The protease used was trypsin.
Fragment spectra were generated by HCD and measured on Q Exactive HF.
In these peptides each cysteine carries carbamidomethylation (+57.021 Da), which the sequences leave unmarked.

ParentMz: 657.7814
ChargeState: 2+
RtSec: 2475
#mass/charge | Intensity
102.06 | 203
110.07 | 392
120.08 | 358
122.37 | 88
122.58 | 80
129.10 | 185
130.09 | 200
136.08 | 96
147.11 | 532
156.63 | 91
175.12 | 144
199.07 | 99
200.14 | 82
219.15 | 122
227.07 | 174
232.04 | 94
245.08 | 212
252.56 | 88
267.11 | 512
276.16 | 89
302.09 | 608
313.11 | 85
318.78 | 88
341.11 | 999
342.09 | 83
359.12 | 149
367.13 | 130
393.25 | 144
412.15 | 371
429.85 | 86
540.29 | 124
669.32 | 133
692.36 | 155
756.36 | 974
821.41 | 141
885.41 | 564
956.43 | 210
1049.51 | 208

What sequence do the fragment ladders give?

The precursor ion at m/z 657.7814 carries charge 2+, so its neutral mass is 1313.548 Da.

In the y series, reading runs from the C-terminus and begins at water plus a proton (19.018):
y1 147.11: +128.09 = K
y3 393.25: +246.14 = a gap that fits F + V (order open)
y4 540.29: +147.04 = M(+15.99)
y5 669.32: +129.03 = E
y6 756.36: +87.04 = S
y7 885.41: +129.05 = E
y8 956.43: +71.02 = A
From the final y ion to the whole peptide (MH+): 358.13 = residues left unassigned

b-ion ladder, read starting at the N-terminus, from a single proton (1.007):
b2 245.08: +244.07 = a gap that fits D + E, or M(+15.99) + P (order open)
b3 359.12: +114.04 = N

These steps get as far as [244.07 Da]NAESEM[Oxidation][246.14 Da]K, leaving the gaps open.

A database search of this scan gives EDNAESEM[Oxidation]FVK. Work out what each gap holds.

ED accounts for the 244.07 gap (calc. 244.070).
FV accounts for the 246.14 gap (calc. 246.137).
The whole peptide comes to 1313.545 Da, against 1313.548 measured.

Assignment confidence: high, 99%
Annotation: {"102.06": "a1", "120.08": "imm(F)", "129.10": "y1-H2O", "130.09": "y1-NH3", "147.11": "y1", "227.07": "b2-H2O", "245.08": "b2", "341.11": "b3-H2O", "342.09": "b3-NH3", "359.12": "b3", "393.25": "y3", "412.15": "b4-H2O", "540.29": "y4", "669.32": "y5", "692.36": "y6-CH4SO", "756.36": "y6", "821.41": "y7-CH4SO", "885.41": "y7", "956.43": "y8"}